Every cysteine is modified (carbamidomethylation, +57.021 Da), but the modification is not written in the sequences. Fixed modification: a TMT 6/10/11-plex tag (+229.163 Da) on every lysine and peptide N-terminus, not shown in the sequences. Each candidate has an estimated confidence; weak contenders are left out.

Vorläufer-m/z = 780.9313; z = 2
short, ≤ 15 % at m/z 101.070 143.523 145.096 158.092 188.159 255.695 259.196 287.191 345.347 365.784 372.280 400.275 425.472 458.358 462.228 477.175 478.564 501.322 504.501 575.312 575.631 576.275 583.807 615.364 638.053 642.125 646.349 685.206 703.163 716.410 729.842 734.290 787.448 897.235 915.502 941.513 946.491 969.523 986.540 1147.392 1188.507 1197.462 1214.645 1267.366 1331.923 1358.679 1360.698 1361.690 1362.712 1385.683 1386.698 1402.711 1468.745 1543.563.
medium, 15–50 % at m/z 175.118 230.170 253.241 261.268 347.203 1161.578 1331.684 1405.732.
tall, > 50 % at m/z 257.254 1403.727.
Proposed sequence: GITNTAQAIDTAR
Match probability: 99%
Error: +0.7 ppm
Share of listed intensity explained: 34%
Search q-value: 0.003
Species: Mytilus galloprovincialis
Specificity: one end was not made by the enzyme
Order not fixed by the main ion series: T11-A12
Ion assignments:
- y(1), 175.118
- y(3), 347.203
- y(4), 462.228
- y(5), 575.312
- y(6), 646.349
- y(9), 946.491
- y(11), 1161.578
- b(1), 287.191
- b(2), 400.275
- b(3), 501.322
- b(4), 615.364
- b(5), 716.410
- b(6), 787.448
- b(7), 915.502
- b(8), 986.540
- b(10), 1214.645
- y(1)-NH3, 158.092
- b(8)-NH3, 969.523
- a(1), 259.196
- a(2), 372.280
- immonium Q, 101.070
- cleaved tag, 230.170

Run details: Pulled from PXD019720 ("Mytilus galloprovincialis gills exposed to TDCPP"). The sample derives from Mytilus galloprovincialis. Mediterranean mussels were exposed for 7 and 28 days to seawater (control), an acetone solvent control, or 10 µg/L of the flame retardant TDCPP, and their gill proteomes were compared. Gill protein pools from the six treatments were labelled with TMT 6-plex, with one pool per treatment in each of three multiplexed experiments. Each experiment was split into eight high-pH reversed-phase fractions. The sample: run type: fraction series; material: gills; mixed conditions: control, solvent control (acetone) and TDCPP 10 µg/L at 7 and 28 days; extract: high pH reversed-phase peptide fraction; fraction: fraction 4. The sample was digested using trypsin. Analysis was carried out on LTQ Orbitrap Elite.